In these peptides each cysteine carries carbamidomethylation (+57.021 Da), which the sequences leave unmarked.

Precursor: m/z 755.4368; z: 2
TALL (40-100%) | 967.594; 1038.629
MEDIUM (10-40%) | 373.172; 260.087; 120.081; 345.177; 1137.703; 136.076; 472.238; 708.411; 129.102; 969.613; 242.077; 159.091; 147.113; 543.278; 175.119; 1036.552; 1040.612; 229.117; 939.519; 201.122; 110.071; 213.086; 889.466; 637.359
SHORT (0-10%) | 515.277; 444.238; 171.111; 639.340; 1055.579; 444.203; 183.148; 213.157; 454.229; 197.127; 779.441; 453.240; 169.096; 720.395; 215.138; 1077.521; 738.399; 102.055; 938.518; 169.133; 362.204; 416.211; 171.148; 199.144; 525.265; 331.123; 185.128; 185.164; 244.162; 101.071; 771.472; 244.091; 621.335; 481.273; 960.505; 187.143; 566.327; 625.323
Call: GSDLVAPVNAAIAALK (highly likely, 90%)
Modifications: none; Calculated mass: 1508.8562 Da; Bond coverage: 6 of 15; Neutral mass: 1508.859 Da; Residues whose order the peaks leave open: G1-D3, P7-V8, N9-L15
Assignments:
129.10	y1-H2O
147.11	y1
169.10	internal-AP
169.13	internal-PV-CO
171.11	internal-VA
185.13	internal-AI
197.13	internal-PV
201.12	internal-DL-CO
229.12	internal-DL
242.08	b3-H2O
260.09	b3
345.18	a4
373.17	b4
454.23	b5-H2O
472.24	b5
525.27	b6-H2O
543.28	b6
566.33	internal-PVNAAI
771.47	y8
967.59	y10
1038.63	y11
1137.70	y12

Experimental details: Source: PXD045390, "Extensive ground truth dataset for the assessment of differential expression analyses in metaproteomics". The proteins underwent trypsin digestion. The instrument in this experiment was Orbitrap Exploris 480; ions were fragmented by HCD.